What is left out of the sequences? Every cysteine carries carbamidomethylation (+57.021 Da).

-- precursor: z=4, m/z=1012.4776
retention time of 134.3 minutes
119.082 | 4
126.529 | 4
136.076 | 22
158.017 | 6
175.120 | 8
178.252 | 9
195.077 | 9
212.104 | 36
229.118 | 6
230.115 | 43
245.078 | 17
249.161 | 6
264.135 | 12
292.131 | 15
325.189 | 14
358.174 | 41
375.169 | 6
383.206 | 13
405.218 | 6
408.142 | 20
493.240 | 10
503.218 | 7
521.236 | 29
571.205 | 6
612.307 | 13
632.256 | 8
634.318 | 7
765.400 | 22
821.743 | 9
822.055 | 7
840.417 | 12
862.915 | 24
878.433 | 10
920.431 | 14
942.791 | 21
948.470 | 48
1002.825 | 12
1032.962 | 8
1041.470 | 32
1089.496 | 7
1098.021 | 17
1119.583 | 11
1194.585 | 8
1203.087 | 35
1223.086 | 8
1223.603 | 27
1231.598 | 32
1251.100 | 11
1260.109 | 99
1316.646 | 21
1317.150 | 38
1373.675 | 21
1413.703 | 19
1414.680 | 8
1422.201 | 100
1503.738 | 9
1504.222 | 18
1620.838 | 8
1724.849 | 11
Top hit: TQQYIDEYYPNIGGPLLNQDKEEDELTDAESFRR
ID confidence: 0.99
Elemental formula: C176H264N46O64; Monoisotopic mass: 4045.8817 Da; Bond coverage: 17 of 33; From protein: Mitochondrial carrier (mtch-1, H2KYJ5); Residues: 109-142; Protein's organism: Caenorhabditis elegans; Observed mass: 4045.881 Da; Order not fixed by the main ion series: T1-Q2, D6-Y8, P15-L16, L17-Q19, K21-D24, E25-D28, A29-R33
Assigned peaks: 175.120 -> y1; 765.400 -> y6; 383.206 -> y6(2+); 1223.603 -> y10; 612.307 -> y10(2+); 862.915 -> y14(2+); 920.431 -> y15(2+); 1098.021 -> y18(2+); 1203.087 -> y20(2+); 1231.598 -> y21(2+); 1260.109 -> y22(2+); 840.417 -> y22(3+); 1316.646 -> y23(2+); 1373.675 -> y24(2+); 1422.201 -> y25(2+); 948.470 -> y25(3+); 1503.738 -> y26(2+); 1002.825 -> y26(3+); 230.115 -> b2; 358.174 -> b3; 521.236 -> b4; 634.318 -> b5; 1032.962 -> y17-17(2+); 1089.496 -> y18-17(2+); 1194.585 -> y20-17(2+); 1223.086 -> y21-17(2+); 1251.100 -> y22-18(2+); 212.104 -> b2-18; 493.240 -> a4; 229.118 -> ID internal; 245.078 -> DE internal; 264.135 -> QY-28 internal; 292.131 -> QY internal; 325.189 -> PNI internal; 375.169 -> YPN internal; 405.218 -> QYI internal; 408.142 -> DEY internal; 571.205 -> DEYY internal; 136.076 -> immonium Y; 1317.150 -> y23(2+) 13C

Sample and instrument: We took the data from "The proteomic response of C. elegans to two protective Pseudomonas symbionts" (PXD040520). The origin of the sample is Caenorhabditis elegans. Sample conditions: material: whole body; genotype: wild type; treatment: Pseudomonas lurida MYb11; time: 12 h post L4 (young adult); medium: peptone-free medium plates. The proteins underwent trypsin digestion. MS instrument: Orbitrap Fusion Lumos | fragmentation: HCD.